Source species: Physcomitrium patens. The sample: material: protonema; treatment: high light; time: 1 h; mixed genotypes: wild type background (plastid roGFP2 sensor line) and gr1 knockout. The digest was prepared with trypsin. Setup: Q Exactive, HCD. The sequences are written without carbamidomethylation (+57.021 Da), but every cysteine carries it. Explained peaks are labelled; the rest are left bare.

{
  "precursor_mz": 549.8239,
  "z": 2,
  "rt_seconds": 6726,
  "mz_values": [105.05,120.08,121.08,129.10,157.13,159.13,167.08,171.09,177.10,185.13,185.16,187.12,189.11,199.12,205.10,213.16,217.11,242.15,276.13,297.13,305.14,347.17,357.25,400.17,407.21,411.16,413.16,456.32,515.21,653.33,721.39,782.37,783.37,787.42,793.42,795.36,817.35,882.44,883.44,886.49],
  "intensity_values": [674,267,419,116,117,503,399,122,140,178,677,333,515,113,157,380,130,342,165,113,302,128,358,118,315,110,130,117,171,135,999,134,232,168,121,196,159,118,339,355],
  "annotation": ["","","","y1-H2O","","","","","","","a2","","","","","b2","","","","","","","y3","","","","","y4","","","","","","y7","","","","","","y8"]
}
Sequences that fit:
- VLVSEDVPIK (90%)
Modified residues: none
Calculated monoisotopic mass: 1097.6332 Da
Precursor mass error: +0.0 ppm
Bond coverage: 4 of 9
Neutral mass: 1097.633 Da
Order taken from the database: V1-L2, S4-D6, P8-K10